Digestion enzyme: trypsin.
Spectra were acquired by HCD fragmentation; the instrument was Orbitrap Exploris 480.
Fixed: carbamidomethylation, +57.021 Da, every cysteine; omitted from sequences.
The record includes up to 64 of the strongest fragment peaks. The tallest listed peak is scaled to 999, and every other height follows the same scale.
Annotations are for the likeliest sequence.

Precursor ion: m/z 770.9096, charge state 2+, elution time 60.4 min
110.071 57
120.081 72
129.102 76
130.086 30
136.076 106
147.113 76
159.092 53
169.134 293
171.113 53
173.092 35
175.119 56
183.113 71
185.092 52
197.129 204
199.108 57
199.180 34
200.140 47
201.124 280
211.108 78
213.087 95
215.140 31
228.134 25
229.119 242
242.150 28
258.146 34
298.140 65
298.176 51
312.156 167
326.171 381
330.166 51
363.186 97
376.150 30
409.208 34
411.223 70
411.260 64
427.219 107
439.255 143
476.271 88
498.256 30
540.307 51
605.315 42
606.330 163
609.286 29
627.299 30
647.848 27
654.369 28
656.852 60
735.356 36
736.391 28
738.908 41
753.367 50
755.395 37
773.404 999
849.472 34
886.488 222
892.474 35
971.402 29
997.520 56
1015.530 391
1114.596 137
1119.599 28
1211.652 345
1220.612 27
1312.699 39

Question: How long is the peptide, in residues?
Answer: 14 residues in total.

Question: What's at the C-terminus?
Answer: Lysine (K).

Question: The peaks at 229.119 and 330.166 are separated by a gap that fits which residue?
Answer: The gap is 101.047, which matches threonine (T), residue mass 101.048.

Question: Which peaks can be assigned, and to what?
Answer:
* 129.102 = y1-H2O
* 130.086 = y1-NH3
* 147.113 = y1
* 169.134 = int(PV-CO)
* 171.113 = int(TP-CO)
* 197.129 = int(PV)
* 199.108 = int(TP)
* 201.124 = a2
* 211.108 = b2-H2O
* 229.119 = b2
* 258.146 = y2-H2O
* 298.140 = int(PAE)
* 298.176 = int(VTP)
* 312.156 = b3-H2O
* 326.171 = int(PVE)
* 330.166 = b3
* 363.186 = y3
* 409.208 = b4-H2O
* 411.223 = int(EIPA)
* 427.219 = b4
* 439.255 = int(PVEI)
* 476.271 = y4
* 498.256 = int(PAEIS)
* 605.315 = y5
* 606.330 = y11^2+
* 627.299 = int(PAEISE)
* 647.848 = y12-H2O^2+
* 656.852 = y12^2+
* 755.395 = y7-H2O
* 773.404 = y7
* 886.488 = y8
* 997.520 = y9-H2O
* 1015.530 = y9
* 1114.596 = y10
* 1211.652 = y11
* 1312.699 = y12

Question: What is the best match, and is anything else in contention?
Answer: EVTPVEIPAEISEK
Conf.: very strong

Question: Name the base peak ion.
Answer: The ion y7 gives the peak at m/z 773.404; it corresponds to the last 7 residues (PAEISEK), charge 1+.

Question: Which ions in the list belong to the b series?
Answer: b2, b3 and b4.

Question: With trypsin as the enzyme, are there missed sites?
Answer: There are none.

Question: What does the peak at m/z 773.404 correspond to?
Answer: It is y7 at m/z 773.404: the last 7 residues (PAEISEK), charge 1+.